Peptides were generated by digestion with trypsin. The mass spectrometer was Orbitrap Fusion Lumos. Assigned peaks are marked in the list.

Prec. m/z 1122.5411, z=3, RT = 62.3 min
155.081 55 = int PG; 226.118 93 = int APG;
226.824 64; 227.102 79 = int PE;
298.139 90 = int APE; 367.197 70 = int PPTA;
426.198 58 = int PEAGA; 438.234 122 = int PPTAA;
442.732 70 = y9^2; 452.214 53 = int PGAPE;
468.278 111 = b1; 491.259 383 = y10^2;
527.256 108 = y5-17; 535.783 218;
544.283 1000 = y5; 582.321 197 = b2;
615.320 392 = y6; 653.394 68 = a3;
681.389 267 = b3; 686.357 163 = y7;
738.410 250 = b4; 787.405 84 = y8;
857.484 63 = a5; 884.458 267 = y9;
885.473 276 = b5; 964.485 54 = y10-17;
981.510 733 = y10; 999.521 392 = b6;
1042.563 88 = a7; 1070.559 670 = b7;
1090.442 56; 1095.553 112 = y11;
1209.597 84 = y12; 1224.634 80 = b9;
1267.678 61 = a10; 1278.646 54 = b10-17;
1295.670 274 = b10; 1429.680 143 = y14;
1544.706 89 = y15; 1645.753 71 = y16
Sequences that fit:
- (tmtpro)-YNVGFNAPGAPEAGATN(deam)GYNNPPTAAPGNTR | 0.99
Modified residues: a TMTpro tag on the N-terminus and deamidation on N17
Theoretical neutral mass: 3364.6033 Da
Share of listed intensity explained: 96%
Observed mass: 3364.601 Da
Stretches of unproven order: P8-G9, P11-A15, G18-Y19, P27-R31